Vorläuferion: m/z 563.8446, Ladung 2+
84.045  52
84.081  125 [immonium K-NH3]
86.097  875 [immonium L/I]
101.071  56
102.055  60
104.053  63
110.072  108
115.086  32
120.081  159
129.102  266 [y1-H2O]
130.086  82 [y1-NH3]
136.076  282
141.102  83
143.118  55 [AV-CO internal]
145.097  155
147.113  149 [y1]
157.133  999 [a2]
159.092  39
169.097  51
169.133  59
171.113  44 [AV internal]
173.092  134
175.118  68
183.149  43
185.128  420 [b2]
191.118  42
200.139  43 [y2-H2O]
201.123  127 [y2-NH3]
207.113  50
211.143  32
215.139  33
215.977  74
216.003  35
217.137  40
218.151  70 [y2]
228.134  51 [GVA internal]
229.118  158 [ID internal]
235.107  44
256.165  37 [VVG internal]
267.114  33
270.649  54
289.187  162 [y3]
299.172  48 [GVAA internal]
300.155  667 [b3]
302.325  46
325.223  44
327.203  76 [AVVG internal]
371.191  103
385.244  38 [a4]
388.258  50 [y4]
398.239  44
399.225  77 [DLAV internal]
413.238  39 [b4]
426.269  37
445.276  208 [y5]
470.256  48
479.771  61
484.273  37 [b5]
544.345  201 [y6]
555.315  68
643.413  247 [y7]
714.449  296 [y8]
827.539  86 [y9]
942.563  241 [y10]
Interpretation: AIDLAVVGVAAK (0.99)
Mods: none
Formula: C51H91N13O15
Calculated monoisotopic mass: 1125.6758 Da
Explained intensity: 72%
Precursor neutral mass: 1125.675 Da

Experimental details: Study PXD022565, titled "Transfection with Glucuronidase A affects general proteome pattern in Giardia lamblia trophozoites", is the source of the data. organism=Giardia duodenalis assemblage B. Cleavage enzyme: trypsin. Mass spectrometer: Q Exactive HF. Fragmentation method: HCD.